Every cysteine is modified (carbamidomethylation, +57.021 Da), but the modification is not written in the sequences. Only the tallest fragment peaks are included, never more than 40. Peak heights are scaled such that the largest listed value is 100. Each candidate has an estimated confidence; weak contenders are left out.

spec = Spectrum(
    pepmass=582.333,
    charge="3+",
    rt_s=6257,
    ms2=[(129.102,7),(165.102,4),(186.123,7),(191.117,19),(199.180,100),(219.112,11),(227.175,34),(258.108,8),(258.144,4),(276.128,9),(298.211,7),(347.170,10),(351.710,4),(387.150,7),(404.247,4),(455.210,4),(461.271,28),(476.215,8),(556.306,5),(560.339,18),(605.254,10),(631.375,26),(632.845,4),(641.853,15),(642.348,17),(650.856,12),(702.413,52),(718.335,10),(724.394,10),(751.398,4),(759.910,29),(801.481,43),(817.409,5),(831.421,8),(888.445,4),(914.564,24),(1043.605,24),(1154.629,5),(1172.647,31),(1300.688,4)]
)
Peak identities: 404.25 (y3 +KEK), 461.27 (y4 +G), 560.34 (y5 +V), 631.38 (y6 +A), 702.41 (y7 +A), 351.71 (y7++), 801.48 (y8 +V), 914.56 (y9 +I), 1043.61 (y10 +E), 1172.65 (y11 +E), 650.86 (y12++ +Q), 724.39 (y13++ +F), 759.91 (y14++ +A), 227.18 (b2 +LI), 298.21 (b3 +A), 831.42 (b7), 129.10 (y1-H2O), 258.14 (y2-H2O), 1154.63 (y11-H2O), 641.85 (y12-H2O++), 642.35 (y12-NH3++), 751.40 (y14-NH3++), 556.31 (b5-NH3), 199.18 (a2), 186.12 (internal-GK), 191.12 (internal-AF-CO), 219.11 (internal-AF), 258.11 (internal-QE), 347.17 (internal-AFQ), 387.15 (internal-QEE), 476.22 (internal-AFQE)
Suggested sequence: LIAFQEEIVAAVGKEK
Confidence: almost certain, 99%
PTMs: none
Elemental formula: C80H133N19O24
Calculated monoisotopic mass: 1743.9771 Da
Explained intensity: 92%

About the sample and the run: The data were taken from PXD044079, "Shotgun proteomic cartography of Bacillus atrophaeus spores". The sample comes from Bacillus atrophaeus ATCC 9372. Recorded for this sample: strain: ATCC 9372; material: spores; extract: SDS-PAGE single band, trypsin digest. Protein digestion was performed with trypsin. Acquired on Q Exactive HF.